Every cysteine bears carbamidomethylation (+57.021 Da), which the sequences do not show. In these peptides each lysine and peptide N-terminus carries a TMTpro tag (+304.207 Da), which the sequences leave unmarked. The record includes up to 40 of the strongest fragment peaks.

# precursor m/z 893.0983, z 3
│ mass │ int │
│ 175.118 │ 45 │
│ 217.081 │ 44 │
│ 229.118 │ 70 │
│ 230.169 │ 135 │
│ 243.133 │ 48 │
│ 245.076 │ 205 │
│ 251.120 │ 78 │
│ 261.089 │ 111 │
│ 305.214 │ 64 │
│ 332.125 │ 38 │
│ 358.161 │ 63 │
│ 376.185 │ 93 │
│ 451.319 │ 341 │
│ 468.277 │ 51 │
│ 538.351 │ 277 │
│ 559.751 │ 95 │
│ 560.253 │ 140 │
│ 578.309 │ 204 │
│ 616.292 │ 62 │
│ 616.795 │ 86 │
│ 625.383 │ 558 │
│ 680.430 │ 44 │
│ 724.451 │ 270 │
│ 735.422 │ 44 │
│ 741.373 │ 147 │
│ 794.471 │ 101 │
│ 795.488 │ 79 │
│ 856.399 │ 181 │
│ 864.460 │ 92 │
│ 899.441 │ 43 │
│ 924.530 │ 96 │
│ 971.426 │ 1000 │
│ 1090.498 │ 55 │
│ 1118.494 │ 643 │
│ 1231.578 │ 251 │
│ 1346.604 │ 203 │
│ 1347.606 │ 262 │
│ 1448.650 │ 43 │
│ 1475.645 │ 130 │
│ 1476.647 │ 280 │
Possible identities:
  GSEYDDFLDEFMEAVSSK: 0.99
Mods: only the fixed ones
Precursor error: -1.2 ppm
Explained intensity: 80%
Cleavages seen: 14 of 17
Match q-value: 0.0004
Protein: NADP-dependent malic enzyme (ME1, P48163)
Taxon: Homo sapiens
Precursor neutral mass: 2676.273 Da
Ion assignments: internal-SE 217.081 | internal-LD 229.118 | internal-DE 245.076 | internal-ME 261.089 | whole tag 305.214 | internal-MEA 332.125 | internal-LDE 358.161 | internal-DFL 376.185 | y(1) 451.319 | y(2) 538.351 | b(3) 578.309 | y(3) 625.383 | y(4) 724.451 | b(4) 741.373 | y(5) 795.488 | b(5) 856.399 | y(6) 924.530 | b(6) 971.426 | a(7) 1090.498 | b(7) 1118.494 | b(8) 1231.578 | b(9) 1346.604 | b(9) isotope 1347.606 | b(10) 1475.645

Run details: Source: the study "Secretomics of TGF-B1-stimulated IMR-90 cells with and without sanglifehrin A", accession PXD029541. The origin of the sample is Homo sapiens. Enzyme used for proteolysis: trypsin.